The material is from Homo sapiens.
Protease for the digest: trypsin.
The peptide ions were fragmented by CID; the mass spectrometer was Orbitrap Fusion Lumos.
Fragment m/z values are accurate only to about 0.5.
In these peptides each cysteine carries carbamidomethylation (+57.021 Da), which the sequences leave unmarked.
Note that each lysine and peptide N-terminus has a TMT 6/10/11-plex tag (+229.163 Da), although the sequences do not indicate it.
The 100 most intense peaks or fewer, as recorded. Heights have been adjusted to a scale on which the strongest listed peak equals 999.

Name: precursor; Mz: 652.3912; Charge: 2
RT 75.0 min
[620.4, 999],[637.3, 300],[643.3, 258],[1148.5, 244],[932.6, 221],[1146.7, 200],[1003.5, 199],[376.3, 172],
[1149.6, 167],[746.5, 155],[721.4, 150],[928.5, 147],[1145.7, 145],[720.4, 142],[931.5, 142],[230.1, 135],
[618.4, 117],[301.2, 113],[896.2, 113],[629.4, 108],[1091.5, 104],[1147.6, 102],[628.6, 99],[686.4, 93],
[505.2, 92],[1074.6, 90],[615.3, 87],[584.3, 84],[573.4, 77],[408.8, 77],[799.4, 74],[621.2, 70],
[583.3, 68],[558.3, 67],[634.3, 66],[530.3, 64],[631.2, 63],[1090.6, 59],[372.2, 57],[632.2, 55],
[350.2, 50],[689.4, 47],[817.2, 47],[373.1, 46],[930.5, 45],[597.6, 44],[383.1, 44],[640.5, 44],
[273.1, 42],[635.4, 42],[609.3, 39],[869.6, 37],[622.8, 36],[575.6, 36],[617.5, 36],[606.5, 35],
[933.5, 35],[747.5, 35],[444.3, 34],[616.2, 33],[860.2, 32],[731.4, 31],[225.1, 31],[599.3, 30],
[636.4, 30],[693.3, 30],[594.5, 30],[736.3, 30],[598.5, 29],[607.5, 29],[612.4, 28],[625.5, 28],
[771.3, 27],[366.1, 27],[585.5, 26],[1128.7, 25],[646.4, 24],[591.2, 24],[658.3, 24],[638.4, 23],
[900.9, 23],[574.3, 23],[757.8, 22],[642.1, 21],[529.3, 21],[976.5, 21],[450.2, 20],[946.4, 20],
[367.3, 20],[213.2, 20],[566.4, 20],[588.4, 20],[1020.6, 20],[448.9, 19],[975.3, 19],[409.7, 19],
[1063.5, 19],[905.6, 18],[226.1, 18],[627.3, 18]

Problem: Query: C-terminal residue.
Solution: K, that is, lysine.

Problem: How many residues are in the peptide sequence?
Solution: The peptide has 8 residues.

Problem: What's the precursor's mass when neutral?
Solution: 1302.768 Da, found by subtracting 1.00728 from the m/z and multiplying the difference by 2.

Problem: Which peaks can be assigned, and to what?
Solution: prec-H2O++ at 643.3, y(6) at 932.6, y(7) at 1003.5, y(1) at 376.3, y(5) at 746.5, b(7) at 928.5, y(3) at 618.4, b(1) at 301.2, b(5) at 686.4, y(2) at 505.2, b(4) at 615.3, b(6) at 799.4, b(3) at 558.3, a(3) at 530.3, b(2) at 372.2, y(4) at 689.4, y(6) M+1 at 933.5, y(5) M+1 at 747.5, b(4) M+1 at 616.2

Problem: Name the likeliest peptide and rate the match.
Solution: AAWGALEK
Certainty: confident
Not ruled out: none

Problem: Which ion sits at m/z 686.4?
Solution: Ion b(5) is the peak at m/z 686.4: the first 5 residues (AAWGA), charge 1+.

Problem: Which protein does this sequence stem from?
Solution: Tyrosyl-DNA phosphodiesterase 1 (TDP1, Q9NUW8), residues 520 to 527.

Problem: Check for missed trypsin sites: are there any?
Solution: No site was missed.

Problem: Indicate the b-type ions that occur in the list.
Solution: b1, b2, b3, b4, b5, b6 and b7.